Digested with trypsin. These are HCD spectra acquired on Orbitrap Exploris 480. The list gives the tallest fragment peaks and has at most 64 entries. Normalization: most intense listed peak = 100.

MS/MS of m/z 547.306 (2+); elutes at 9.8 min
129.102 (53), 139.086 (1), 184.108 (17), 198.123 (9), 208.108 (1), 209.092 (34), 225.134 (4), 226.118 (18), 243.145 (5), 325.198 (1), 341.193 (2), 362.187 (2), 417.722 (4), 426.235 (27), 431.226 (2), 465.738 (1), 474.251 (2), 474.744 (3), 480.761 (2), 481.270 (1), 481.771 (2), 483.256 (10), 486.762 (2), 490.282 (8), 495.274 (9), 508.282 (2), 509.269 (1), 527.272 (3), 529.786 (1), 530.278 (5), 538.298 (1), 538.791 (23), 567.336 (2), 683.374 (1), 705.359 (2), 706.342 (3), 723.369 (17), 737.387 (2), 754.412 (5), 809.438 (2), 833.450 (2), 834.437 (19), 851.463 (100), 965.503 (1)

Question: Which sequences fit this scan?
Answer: NKPARWH[Carbamidomethyl]K (prob. 0.90)

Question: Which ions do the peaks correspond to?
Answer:
mz,ion
129.10,y1-H2O
225.13,b2-H2O
226.12,b2-NH3
243.15,b2
325.20,PAR internal
341.19,y2
417.72,y6-NH3²⁺
426.24,y6²⁺
465.74,b7-NH3²⁺
474.25,b7²⁺
481.77,y7-NH3²⁺
490.28,y7²⁺
527.27,y3
538.30,prec-H2O²⁺
538.79,prec-NH3²⁺
567.34,b5
683.37,y4
705.36,PARWH[Carbamidomethyl] internal
737.39,y5-NH3
754.41,y5
834.44,y6-NH3
851.46,y6

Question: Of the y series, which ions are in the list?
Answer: y2, y3, y4, y5, y6 and y7.

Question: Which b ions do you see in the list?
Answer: b2, b5 and b7.

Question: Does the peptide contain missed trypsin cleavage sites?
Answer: After R5; 1 in total.

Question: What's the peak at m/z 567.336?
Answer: The annotation at m/z 567.336 is b5, which stands for the first 5 residues (NKPAR), charge 1+.